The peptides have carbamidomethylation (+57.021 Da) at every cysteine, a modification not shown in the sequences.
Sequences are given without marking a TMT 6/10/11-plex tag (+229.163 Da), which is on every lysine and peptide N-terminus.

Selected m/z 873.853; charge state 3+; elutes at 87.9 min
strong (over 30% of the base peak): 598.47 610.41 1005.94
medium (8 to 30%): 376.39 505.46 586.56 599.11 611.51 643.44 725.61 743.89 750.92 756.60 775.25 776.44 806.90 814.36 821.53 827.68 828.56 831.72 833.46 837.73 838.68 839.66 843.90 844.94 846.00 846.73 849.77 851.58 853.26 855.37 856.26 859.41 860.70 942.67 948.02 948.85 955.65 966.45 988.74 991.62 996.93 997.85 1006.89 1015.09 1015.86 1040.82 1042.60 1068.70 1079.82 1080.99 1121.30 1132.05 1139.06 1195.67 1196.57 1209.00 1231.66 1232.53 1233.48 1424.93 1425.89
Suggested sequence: DNALLAQLIQDKLDAYK
Estimated probability: 99%
Other contenders: none in contention
Modifications: only the fixed ones
Chemical formula: C110[13C]12H202N25[15N]3O34
Theoretical neutral mass: 2618.5252 Da
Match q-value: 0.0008
Protein match: Syntaxin-binding protein 1 (Stxbp1, O08599)
Position in protein: 197-213
Assigned peaks: [(376.39, "y1"), (598.47, "y11+++ or y6++"), (610.41, "y3"), (611.51, "y3 M+1"), (643.44, "b4"), (725.61, "y4"), (756.60, "b5"), (776.44, "y9++"), (821.53, "y5-NH3"), (827.68, "b6"), (838.68, "y5"), (839.66, "y5 M+1"), (955.65, "b7"), (1005.94, "b14++"), (1068.70, "b8"), (1424.93, "b11"), (1425.89, "b11 M+1")]

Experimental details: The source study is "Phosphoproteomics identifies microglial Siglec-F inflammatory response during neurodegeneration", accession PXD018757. Species of origin: Mus musculus. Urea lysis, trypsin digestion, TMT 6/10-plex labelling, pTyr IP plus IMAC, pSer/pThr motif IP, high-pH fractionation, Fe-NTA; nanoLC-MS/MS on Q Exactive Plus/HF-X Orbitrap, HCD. Sample details: method: TMT labelled, phosphopeptide enrichment, LC-MS/MS. Enzymatic digestion was performed using trypsin. The technique used to fragment the peptides was CID. Low-resolution MS/MS; allow 0.5 m/z on fragment masses.